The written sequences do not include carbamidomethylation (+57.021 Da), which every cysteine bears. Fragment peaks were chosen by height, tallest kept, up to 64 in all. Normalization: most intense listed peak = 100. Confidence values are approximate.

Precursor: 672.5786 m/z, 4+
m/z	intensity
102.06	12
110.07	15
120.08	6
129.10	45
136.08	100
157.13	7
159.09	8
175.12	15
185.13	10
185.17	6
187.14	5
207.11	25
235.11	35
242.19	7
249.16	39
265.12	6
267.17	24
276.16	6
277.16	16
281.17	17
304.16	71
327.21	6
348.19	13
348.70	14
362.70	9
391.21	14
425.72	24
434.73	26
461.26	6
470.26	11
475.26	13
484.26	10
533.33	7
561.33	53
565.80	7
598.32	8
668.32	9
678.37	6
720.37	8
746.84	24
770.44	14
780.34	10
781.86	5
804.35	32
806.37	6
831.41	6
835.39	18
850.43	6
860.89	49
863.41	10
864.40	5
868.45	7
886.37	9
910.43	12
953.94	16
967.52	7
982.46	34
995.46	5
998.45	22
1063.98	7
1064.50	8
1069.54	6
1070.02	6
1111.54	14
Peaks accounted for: Imm-E = 102.06; Imm-H = 110.07; Imm-Y = 136.08; y1 = 175.12; b5^2 = 281.17; y2 = 304.16; b3 = 327.21; b6^2 = 362.70; b7^2 = 391.21; b8-H2O^2 = 425.72; b8^2 = 434.73; b9-H2O^2 = 475.26; b9^2 = 484.26; a5 = 533.33; b5 = 561.33; b11^2 = 598.32; p-NH3^4 = 668.32; y12^2 = 746.84; y13^2 = 804.35; b8-H2O = 850.43; y14^2 = 860.89; y22^3 = 863.41; b8 = 868.45; y15^2 = 910.43; y16^2 = 953.94; b9 = 967.52; y17^2 = 982.46; y18^2 = 1063.98; b19^2 = 1069.54
Peptide call: VARPHYGSVLDNERLTAEEMDER
Certainty: confident, 99%
Molecular formula: C112H179N35O40S
Mass error: +3.1 ppm
Bonds covered: 12 of 22
Protein: Ras GTPase-activating-like protein IQGAP1 (IQGAP1, P46940)
Residues: 12-34
Protein's organism: Homo sapiens
Measured neutral mass: 2686.285 Da
Stretches of unproven order: A2-R3, P4-H5, N12-E19, M20-D21

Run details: Sample species: Homo sapiens. Recorded for this sample: material: cultured cells; method: SILAC triplex (light, medium, heavy), Q Exactive HCD DDA; mixed cell types: embryonic stem cells, embryonic stem cell-derived MSC, bone marrow-derived MSC; extract: cytosolic protein fraction; fraction: 3. Fragmentation by HCD.